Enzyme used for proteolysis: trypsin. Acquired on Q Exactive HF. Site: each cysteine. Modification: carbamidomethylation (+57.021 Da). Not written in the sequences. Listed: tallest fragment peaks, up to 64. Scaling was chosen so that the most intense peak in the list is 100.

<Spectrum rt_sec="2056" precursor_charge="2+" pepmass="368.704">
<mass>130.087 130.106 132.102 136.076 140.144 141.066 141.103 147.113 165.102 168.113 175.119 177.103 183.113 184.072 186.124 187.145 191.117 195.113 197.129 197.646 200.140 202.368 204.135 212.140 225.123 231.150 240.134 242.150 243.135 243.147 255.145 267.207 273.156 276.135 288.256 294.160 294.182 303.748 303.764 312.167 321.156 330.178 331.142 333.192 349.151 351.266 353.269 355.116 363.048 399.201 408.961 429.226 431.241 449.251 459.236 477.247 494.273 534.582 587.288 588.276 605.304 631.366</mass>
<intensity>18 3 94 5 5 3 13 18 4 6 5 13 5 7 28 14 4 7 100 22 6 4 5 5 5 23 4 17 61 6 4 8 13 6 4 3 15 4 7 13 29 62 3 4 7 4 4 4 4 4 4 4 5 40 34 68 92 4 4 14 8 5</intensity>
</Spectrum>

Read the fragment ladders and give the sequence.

The precursor ion (m/z 368.704, charge 2+) has a neutral mass of 735.393 Da.

b series | from N-terminus | start H+ (1.007):
b2 186.124: +185.117 = a gap, perhaps G + K
b3 273.156: +87.032 = S
b4 330.178: +57.022 = G
b5 477.247: +147.069 = F
b6 605.304: +128.057 = Q
End of the b ladder to MH+ - H2O: 113.09 = L/I

These singly charged ions give only part of the sequence: (185.117 Da)SGFQL. Read L as L or I.

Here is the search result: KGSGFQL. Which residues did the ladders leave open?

KG weighs 185.116, for the gap of 185.117.
Calculated mass 735.392 Da; observed 735.393 Da.

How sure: strong
Labelled peaks: 132.102 is y1, 168.113 is b2-H2O, 186.124 is b2, 242.150 is y2-H2O, 243.135 is y2-NH3, 255.145 is b3-H2O, 273.156 is b3, 276.135 is internal-FQ, 312.167 is b4-H2O, 330.178 is b4, 349.151 is internal-GSGF, 449.251 is a5, 459.236 is b5-H2O, 477.247 is b5, 588.276 is b6-NH3, 605.304 is b6